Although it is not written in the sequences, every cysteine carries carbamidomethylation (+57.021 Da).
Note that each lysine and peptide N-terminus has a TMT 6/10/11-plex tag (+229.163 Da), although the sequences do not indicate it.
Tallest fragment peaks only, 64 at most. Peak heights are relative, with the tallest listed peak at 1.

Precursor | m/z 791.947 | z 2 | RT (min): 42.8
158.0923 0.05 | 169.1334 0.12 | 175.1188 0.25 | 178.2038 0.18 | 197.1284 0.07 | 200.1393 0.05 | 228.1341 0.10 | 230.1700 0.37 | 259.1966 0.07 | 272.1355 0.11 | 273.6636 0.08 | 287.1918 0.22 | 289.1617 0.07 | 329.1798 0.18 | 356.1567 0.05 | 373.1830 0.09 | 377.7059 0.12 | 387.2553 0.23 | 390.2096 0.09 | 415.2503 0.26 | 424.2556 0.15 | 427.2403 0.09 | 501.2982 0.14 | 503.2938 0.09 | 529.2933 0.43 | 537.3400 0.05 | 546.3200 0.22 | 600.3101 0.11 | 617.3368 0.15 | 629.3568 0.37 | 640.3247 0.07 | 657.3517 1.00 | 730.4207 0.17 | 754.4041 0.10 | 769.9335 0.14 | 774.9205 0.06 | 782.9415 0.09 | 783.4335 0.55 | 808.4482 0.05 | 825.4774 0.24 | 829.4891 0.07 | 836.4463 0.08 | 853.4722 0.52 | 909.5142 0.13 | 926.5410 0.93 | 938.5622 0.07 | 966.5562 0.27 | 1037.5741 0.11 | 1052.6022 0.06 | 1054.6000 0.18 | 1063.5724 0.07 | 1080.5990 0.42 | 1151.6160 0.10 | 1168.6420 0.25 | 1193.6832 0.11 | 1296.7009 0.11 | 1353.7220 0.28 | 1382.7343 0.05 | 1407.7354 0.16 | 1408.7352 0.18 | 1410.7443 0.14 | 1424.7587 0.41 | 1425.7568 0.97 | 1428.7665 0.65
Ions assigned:
y1-NH3 158.09
internal PV-CO 169.13
y1 175.12
internal PV 197.13
internal LN-CO 200.14
internal LN 228.13
whole tag 230.17
a1 259.20
y2-NH3 272.14
b1 287.19
y2 289.16
internal NIT 329.18
y3-NH3 373.18
a2 387.26
y3 390.21
b2 415.25
internal PVLN 424.26
a3 501.30
y4 503.29
b3 529.29
internal PVLNI 537.34
y5-NH3 600.31
y5 617.34
a4 629.36
b4-NH3 640.32
b4 657.35
y6 730.42
b5 754.40
parent-H2O 2+ 782.94
parent-NH3 2+ 783.43
a6 825.48
y7 829.49
b6-NH3 836.45
b6 853.47
y8-NH3 909.51
y8 926.54
a7 938.56
b7 966.56
y9-NH3 1037.57
a8 1052.60
y9 1054.60
b8-NH3 1063.57
b8 1080.60
y10-NH3 1151.62
y10 1168.64
b9 1193.68
y11 1296.70
Peptide: GQNQPVLNITNR
Confidence: 0.99
Mods: only the fixed ones
Share of listed intensity explained: 71%
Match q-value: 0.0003
From protein: Carbamoyl-phosphate synthase [ammonia], mitochondrial (Cps1, Q8C196)
Neutral mass: 1581.879 Da
Residues the ladder does not order: none

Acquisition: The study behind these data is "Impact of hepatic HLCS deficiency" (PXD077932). Organism of origin: Mus musculus. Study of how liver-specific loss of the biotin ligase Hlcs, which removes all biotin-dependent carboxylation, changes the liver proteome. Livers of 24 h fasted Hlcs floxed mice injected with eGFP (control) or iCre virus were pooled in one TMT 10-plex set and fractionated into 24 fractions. The sample: run type: fraction series; material: liver; genotype: Hlcs floxed; time: 24 h fasted; tmt mix: eGFP-injected control and iCre-injected Hlcs liver knockout; fraction: 14. The proteins had been digested by trypsin. Recorded with HCD fragmentation (instrument: Orbitrap Fusion Lumos).